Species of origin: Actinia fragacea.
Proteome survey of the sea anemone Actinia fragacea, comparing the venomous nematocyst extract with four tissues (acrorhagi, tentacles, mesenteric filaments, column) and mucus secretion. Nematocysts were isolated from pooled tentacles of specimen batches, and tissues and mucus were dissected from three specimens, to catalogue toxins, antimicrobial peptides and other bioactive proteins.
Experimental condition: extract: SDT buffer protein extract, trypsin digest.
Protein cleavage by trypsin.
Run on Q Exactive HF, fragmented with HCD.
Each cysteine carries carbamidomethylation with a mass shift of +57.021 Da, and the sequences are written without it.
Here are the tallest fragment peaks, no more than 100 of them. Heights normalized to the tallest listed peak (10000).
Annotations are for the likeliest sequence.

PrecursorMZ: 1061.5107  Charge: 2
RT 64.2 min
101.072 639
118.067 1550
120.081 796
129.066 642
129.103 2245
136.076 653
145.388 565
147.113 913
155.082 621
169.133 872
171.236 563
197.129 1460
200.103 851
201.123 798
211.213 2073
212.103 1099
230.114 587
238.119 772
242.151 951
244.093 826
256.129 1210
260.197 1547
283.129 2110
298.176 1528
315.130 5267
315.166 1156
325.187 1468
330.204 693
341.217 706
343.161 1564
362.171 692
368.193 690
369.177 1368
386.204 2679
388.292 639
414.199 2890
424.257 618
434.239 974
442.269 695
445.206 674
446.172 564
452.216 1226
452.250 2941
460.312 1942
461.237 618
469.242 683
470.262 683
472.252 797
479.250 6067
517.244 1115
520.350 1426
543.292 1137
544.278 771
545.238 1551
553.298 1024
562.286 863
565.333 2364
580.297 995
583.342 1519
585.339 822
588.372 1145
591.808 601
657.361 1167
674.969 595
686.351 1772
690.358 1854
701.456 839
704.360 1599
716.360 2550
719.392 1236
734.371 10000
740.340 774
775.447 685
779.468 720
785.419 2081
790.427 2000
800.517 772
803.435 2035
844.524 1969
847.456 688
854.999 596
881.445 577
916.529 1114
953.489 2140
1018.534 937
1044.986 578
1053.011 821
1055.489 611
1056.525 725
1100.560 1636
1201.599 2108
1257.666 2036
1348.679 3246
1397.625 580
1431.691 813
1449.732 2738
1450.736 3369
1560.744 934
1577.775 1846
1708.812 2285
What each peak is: b4 = 315.130; y12 isotope = 1450.736; y11 = 1348.679; b5 = 414.199; y12 = 1449.732; a5 = 386.204; y12-18^2 = 716.360; y14 = 1708.812; y1-18 = 129.103; y8 = 953.489; y10 = 1201.599; y7 = 790.427; y13 = 1577.775; y9 = 1100.560; internal GADV = 343.161; b6 = 545.238; y2 = 260.197; y6 = 719.392; a6 = 517.244; y13-17 = 1560.744; y1 = 147.113; b3 = 200.103; internal GAD = 244.093; Imm-F = 120.081; Imm-Y = 136.076; b2 = 129.066; y3 = 388.292; a2 = 101.072
Suggested sequence: AGADVMQTFTFYASEDKLK
How sure: 0.99
Molecular formula: C95H144N22O31S; Calculated monoisotopic mass: 2121.0089 Da; Error: -0.9 ppm; Matched intensity: 36%; Bonds covered: 15 of 18; Observed mass: 2121.007 Da; Residues the ladder does not order: A1-G2, S14-D16